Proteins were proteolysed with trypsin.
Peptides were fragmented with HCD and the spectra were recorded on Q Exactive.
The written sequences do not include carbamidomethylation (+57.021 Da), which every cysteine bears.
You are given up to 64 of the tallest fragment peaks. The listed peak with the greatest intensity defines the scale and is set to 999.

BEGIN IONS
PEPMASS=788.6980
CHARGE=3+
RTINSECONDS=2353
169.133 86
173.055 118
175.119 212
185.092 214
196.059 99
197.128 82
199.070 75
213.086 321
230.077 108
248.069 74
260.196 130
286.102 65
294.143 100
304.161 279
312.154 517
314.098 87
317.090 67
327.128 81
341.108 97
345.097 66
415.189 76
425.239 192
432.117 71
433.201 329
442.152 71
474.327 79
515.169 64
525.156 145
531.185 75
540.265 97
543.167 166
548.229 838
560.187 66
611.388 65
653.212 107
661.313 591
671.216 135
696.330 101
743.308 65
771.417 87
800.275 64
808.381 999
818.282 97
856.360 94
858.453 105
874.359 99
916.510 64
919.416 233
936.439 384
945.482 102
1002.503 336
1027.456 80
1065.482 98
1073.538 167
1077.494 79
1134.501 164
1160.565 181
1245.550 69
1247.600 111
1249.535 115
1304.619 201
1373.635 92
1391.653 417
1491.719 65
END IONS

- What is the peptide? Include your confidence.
  DPVLDSCSVSGSSAGSSCHTILK (99%)

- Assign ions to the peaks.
  - y2+, 260.196
- y4+, 474.327
- y5+, 611.388
- y6+, 771.417
- y7+, 858.453
- y8+, 945.482
- y9+, 1002.503
- y10+, 1073.538
- y11+, 1160.565
- y12+, 1247.600
- y13+, 1304.619
- y14+, 1391.653
- y14++, 696.330
- b2+, 213.086
- b3+, 312.154
- b4+, 425.239
- b5+, 540.265
- b8+, 874.359
- y14-H2O+, 1373.635
- b3-H2O+, 294.143
- a2+, 185.092